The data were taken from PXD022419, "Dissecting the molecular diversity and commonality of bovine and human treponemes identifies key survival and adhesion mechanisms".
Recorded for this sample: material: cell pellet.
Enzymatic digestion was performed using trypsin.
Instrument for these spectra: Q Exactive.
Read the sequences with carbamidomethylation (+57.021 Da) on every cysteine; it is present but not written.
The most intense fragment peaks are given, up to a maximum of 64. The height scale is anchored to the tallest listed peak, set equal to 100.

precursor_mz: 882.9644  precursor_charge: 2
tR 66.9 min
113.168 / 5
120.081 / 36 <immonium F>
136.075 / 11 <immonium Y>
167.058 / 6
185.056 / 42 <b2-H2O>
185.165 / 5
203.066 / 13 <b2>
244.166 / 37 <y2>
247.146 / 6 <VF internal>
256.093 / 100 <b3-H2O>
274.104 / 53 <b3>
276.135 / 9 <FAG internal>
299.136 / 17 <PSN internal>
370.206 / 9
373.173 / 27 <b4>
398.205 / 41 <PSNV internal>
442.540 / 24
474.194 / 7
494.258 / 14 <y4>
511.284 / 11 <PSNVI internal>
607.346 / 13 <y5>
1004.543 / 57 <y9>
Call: DSAVFAGLPSNVISYPK
Posterior probability: 90%
Next best: nothing close
Modifications: none; Chemical formula: C81H125N19O25; Precursor error: +2.7 ppm; Matched intensity: 90%; Backbone bonds with an ion: 7 of 16; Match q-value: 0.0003; Order not shown by the fragments: D1-S2, F5-L8, P9-V12, S14-Y15, P16-K17